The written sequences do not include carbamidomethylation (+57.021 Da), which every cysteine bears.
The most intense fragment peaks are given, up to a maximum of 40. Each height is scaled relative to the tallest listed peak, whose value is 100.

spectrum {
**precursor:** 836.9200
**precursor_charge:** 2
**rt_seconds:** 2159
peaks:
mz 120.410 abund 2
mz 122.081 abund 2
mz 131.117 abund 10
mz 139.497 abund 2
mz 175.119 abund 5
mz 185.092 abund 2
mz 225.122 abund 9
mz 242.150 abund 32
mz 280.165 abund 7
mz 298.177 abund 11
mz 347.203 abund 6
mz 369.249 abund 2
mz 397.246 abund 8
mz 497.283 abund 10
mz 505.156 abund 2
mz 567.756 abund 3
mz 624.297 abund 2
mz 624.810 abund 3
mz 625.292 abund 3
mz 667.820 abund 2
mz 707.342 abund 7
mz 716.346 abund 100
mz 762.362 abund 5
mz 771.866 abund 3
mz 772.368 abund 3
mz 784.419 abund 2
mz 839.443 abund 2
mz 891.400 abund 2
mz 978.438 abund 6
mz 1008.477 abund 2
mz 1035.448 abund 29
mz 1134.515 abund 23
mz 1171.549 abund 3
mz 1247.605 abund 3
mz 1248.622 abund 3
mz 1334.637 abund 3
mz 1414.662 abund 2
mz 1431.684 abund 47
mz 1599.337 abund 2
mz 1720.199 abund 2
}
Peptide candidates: {"LQPSIVGSEHYDTAR": "99%"}
Calculated mass: 1671.8216 Da; Matched intensity: 87%; Backbone bonds with an ion: 11 of 14; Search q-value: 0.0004; Organism: Synechocystis sp.; Precursor neutral mass: 1671.825 Da; Residues whose order the peaks leave open: L1-Q2, Y11-D12, T13-A14
Interpreted peaks: 716.346 (y13^2), 1431.684 (y13), 242.150 (b2), 1035.448 (y9), 1134.515 (y10), 298.177 (int. PSI), 225.122 (b2-NH3), 397.246 (int. PSIV), 280.165 (int. PSI-H2O), 707.342 (y13-H2O^2), 347.203 (y3), 978.438 (y8), 762.362 (y6), 175.119 (y1), 772.368 (y14-NH3^2 M+1), 771.866 (y14-NH3^2), 1334.637 (y12), 567.756 (y10^2), 1247.605 (y11), 625.292 (y5), 185.092 (int. PS), 1414.662 (y13-NH3), 891.400 (y7), 624.297 (y11^2), 667.820 (y12^2)

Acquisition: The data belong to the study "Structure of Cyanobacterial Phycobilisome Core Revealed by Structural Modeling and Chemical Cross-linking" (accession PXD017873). In terms of species, the sample is from Synechocystis sp. PCC 6803 substr. GT-S. Sample conditions: treatment: BS3 chemical cross-linking. The protease used was trypsin. The spectra were recorded on Q Exactive HF.